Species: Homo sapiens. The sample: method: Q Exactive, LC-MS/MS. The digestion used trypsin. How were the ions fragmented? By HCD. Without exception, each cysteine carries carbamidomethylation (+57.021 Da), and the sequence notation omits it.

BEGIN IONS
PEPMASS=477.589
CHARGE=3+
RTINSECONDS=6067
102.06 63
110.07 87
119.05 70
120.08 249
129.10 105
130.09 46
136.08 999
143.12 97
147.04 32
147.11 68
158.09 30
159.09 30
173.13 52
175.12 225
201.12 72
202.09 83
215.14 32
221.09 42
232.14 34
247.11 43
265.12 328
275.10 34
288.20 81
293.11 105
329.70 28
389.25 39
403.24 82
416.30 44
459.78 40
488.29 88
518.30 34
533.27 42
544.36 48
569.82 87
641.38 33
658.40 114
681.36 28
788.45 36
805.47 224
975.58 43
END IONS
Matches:
  YEYGIFNQKIR (firm)
Modifications: none
Elemental formula: C67H99N17O18
Explained intensity: 75%
Bond coverage: 9 of 10
Protein: Glycogen phosphorylase, liver form (PYGL, P06737)
Species: Homo sapiens
Observed mass: 1429.745 Da
Ions assigned: 136.08 Y immonium, 265.12 a2, 120.08 F immonium, 175.12 y1, 805.47 y6, 658.40 y5, 293.11 b2, 488.29 y8(2+), 569.82 y9(2+), 403.24 y6(2+), 288.20 y2, 102.06 E immonium, 544.36 y4, 416.30 y3, 975.58 y8, 221.09 int. YG, 459.78 y7(2+), 788.45 y6-NH3, 275.10 b2-H2O, 641.38 y5-NH3, 158.09 y1-NH3, 329.70 y5(2+)